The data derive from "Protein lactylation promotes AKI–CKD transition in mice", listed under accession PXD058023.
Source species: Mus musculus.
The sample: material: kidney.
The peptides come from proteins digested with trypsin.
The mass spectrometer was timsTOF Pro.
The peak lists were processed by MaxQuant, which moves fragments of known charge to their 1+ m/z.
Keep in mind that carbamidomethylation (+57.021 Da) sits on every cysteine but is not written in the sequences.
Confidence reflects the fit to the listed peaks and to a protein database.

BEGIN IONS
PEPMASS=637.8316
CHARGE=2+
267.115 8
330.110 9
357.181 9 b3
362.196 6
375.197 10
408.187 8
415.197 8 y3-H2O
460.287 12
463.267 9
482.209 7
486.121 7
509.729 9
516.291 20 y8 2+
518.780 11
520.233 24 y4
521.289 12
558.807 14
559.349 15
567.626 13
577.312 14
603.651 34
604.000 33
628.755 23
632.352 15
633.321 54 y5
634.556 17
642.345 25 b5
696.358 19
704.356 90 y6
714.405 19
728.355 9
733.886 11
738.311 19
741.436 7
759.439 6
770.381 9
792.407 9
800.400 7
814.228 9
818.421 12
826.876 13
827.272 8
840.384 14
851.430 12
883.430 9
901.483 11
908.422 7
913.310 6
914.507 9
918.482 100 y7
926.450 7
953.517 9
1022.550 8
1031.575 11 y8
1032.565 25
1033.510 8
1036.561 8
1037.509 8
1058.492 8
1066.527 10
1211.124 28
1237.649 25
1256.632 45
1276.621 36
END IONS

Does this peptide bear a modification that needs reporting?
Yes, this peptide has hydroxyisobutyrylation on K4.

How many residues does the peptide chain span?
Peptide length = 10 residues.

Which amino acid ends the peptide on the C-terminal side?
That is arginine (R).

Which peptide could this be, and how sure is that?
NEIK(+86.04)ALSEER (probable, 90%)